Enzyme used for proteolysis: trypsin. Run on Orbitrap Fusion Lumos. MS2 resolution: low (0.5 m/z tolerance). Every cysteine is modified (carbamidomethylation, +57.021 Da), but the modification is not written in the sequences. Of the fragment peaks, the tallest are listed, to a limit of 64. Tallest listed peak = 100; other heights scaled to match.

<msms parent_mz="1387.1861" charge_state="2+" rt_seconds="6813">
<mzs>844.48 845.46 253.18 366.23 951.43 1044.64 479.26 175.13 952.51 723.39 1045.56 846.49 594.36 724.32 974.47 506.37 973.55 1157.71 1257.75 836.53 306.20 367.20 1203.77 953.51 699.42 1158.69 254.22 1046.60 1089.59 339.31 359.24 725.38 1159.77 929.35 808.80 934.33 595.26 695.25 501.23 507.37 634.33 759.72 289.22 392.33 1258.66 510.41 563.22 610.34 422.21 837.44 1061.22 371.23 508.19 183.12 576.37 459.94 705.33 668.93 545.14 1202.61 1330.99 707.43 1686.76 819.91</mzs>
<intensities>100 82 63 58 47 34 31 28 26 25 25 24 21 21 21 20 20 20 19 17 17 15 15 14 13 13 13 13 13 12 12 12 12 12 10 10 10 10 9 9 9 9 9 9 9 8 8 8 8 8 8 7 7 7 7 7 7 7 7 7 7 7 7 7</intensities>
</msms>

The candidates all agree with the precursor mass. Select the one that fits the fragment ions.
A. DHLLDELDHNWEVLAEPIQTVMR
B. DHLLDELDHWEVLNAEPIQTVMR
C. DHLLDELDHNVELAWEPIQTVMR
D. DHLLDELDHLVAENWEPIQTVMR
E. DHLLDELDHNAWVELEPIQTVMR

Option A. Matched b and y fragment ions: 19 for A, 16 for B, 15 for C, 14 for D and 14 for E.

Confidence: near certain, 99%
Fragment matches:
844.48	y7
253.18	b2
366.23	b3
951.43	b8
1044.64	y9
479.26	b4
175.13	y1
952.51	b8 iso1
723.39	b6
1045.56	y9 iso1
594.36	b5
506.37	y4
973.55	y8
1157.71	y10
836.53	b7
306.20	y2
367.20	b3 iso1
1158.69	y10 iso1
595.26	b5 iso1
507.37	y4 iso1
634.33	y5
289.22	y2-NH3
837.44	b7 iso1
576.37	b5-H2O
705.33	b6-H2O
1202.61	b10